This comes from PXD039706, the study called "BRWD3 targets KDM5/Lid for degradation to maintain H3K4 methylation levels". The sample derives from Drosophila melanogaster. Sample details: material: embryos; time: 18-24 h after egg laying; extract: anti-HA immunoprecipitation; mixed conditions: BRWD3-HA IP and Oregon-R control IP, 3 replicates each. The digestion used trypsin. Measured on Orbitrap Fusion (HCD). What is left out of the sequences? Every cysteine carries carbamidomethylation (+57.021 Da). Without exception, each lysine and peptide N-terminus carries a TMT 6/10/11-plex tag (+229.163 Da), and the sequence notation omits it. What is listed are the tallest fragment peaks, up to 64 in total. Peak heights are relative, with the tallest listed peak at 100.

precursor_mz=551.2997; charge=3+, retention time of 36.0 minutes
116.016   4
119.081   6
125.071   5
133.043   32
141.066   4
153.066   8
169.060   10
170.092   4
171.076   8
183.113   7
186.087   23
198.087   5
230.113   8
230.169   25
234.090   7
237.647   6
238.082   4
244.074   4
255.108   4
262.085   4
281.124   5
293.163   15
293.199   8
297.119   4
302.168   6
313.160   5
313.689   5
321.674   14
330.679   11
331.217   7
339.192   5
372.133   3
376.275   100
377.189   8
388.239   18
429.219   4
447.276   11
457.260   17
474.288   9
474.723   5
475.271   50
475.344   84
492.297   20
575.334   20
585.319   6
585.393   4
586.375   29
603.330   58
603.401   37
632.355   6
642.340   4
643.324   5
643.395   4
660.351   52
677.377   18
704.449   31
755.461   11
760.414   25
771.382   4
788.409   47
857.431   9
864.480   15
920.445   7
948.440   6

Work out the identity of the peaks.
y1 at 376.275 | y2 at 475.344 | b4 at 603.330 | b5 at 660.351 | b3 at 475.271 | b6 at 788.409 | y3 at 603.401 | immonium C(cam) at 133.043 | y4 at 704.449 | y3-NH3 at 586.375 | a6 at 760.414 | intact tag at 230.169 | internal-QG at 186.087 | a4 at 575.334 | b2 at 388.239 | b3-H2O at 457.260 | y5 at 864.480 | a3 at 447.276 | internal-TQ at 230.113 | a7 at 920.445 | b1 at 331.217 | internal-CT-CO at 234.090 | b4-H2O at 585.319 | b7 at 948.440 | a5 at 632.355 | b5-NH3 at 643.324 | y3-H2O at 585.393 | internal-CT-H2O at 244.074 | internal-CT at 262.085 | b6-NH3 at 771.382 | b5-H2O at 642.340

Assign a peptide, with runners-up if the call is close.
TGSQGQCTQVK - almost certain

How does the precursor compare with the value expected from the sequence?
The deviation from the calculated m/z of 551.2994 is +0.5 ppm.

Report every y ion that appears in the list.
y1, y2, y3, y4 and y5.